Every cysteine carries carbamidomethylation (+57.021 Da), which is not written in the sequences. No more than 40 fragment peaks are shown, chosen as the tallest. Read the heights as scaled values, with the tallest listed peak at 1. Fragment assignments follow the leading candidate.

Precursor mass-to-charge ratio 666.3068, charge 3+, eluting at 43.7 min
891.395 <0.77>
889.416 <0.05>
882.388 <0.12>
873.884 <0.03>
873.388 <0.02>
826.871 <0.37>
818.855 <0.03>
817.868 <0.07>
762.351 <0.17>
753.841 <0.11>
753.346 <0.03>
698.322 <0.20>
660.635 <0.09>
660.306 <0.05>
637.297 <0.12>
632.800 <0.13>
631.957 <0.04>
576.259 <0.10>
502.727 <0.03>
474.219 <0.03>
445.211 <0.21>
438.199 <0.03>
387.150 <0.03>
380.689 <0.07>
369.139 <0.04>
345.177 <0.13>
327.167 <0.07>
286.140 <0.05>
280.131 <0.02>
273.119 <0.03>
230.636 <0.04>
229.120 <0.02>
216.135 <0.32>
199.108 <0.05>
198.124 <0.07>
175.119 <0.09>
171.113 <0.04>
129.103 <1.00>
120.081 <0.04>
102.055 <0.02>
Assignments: imm. E 102.055, imm. F 120.081, y1 175.119, b2-H2O 198.124, b2-NH3 199.108, b2 216.135, y3²⁺ 230.636, b3-H2O 327.167, b3 345.177, EEQ-H2O internal 369.139, y6²⁺ 380.689, EEQ internal 387.150, y7²⁺ 445.211, b4 474.219, y8²⁺ 502.727, y9²⁺ 576.259, y10²⁺ 632.800, y15³⁺ 637.297, parent-H2O³⁺ 660.306, parent-NH3³⁺ 660.635, y11²⁺ 698.322, y12-H2O²⁺ 753.346, y12-NH3²⁺ 753.841, y12²⁺ 762.351, y13-H2O²⁺ 817.868, y13²⁺ 826.871, y14-H2O²⁺ 882.388, y7 889.416, y14²⁺ 891.395
Suggested sequence: SKEEQMLFDENGERER
How sure: very high
Lower-ranked matches: -
Modified residues: none | Elemental formula: C81H129N25O32S | Monoisotopic mass: 1995.8956 Da | Mass error: +1.5 ppm | Intensity explained: 73% | Bond coverage: 12 of 15 | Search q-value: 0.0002 | Order taken from the database: N11-E13, R14-E15

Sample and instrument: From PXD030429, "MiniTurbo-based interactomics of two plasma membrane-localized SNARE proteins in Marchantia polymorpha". The sample comes from Marchantia polymorpha. Digest: trypsin. The measurements used Q Exactive as the mass spectrometer and HCD for fragmentation.